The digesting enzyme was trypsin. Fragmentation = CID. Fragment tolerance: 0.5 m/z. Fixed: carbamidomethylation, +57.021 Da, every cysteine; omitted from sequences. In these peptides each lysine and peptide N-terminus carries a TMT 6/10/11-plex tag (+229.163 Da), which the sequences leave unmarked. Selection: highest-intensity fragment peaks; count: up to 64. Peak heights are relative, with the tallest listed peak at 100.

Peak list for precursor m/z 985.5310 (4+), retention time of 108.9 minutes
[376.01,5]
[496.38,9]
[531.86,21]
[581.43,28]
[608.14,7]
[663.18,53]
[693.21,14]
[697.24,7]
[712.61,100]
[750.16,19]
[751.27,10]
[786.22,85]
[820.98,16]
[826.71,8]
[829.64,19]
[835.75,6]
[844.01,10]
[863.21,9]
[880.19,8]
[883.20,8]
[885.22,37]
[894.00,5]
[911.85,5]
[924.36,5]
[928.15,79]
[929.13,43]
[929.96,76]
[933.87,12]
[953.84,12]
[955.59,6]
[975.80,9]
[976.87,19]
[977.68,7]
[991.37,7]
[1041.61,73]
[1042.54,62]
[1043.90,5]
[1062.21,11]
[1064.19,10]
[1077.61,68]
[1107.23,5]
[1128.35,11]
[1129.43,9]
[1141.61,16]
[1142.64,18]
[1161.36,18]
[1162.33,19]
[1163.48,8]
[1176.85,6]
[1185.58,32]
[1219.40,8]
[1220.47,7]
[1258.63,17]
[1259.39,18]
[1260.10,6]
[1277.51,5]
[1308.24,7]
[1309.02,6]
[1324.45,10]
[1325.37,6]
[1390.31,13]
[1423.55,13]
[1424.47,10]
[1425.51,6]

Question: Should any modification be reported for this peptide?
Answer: No modifications to list.

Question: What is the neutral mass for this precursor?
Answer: 3938.095 Da, where the mass equals 4 times (m/z − 1.00728).

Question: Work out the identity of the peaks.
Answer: [(376.01, "y1"), (496.38, "y7^2+ or b7^2+"), (608.14, "a3"), (693.21, "y4 or b4"), (750.16, "y5"), (751.27, "y5 isotope"), (844.01, "y13^2+"), (863.21, "y6"), (928.15, "y15^2+"), (1041.61, "y17^2+"), (1062.21, "b8"), (1128.35, "y8"), (1129.43, "y8 isotope"), (1141.61, "y19^2+"), (1161.36, "b9"), (1185.58, "y20^2+"), (1258.63, "y21^2+"), (1308.24, "y22^2+"), (1324.45, "b10"), (1325.37, "b10 isotope"), (1423.55, "b11"), (1424.47, "b11 isotope")]

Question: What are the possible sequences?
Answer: VFCGQLGAVYVFSEALNPAQIFAVHQLGPGYK
P(correct): 99%

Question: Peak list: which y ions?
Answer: y1, y5, y6, y8, y13, y15, y17, y19, y20, y21 and y22.

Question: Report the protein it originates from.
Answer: Neurobeachin (Nbea, Q9EPN1), residues 372 to 403.